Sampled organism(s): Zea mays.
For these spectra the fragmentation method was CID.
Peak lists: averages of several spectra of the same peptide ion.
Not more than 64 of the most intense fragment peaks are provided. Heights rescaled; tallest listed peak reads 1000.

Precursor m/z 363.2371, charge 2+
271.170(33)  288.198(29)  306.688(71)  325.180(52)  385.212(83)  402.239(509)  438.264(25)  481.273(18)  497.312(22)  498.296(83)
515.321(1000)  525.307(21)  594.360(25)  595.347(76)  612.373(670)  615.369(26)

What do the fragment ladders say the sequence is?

The 2+ precursor ion, m/z 363.2371, has neutral mass 724.460 Da.

y ladder (C-terminus first), start = water + proton (19.018):
y2 288.198: +269.180 = a gap (could be L/I + R, in either order)
y(n) 402.239: +114.041 = maybe N, or G + G
y(n) 515.321: +113.082 = L/I
y(n) 612.373: +97.052 = P
Difference between MH+ and the last y ion: 113.09 = L/I

Reading, N- to C-terminus: LPL[114.041 Da][269.180 Da] (unresolved stretches are given as masses). I and L are not distinguished.

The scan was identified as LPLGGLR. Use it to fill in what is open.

GG accounts for the 114.041 gap (calc. 114.043).
LR accounts for the 269.180 gap (calc. 269.185).
The whole peptide comes to 724.460 Da, against 724.460 measured.

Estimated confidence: very high
Annotated peaks:
* 288.198 = y2
* 402.239 = y4
* 515.321 = y5
* 612.373 = y6
* 306.688 = y6(2+)
* 438.264 = b5
* 271.170 = y2-17
* 385.212 = y4-17
* 498.296 = y5-17
* 595.347 = y6-17
* 325.180 = internal-PLGG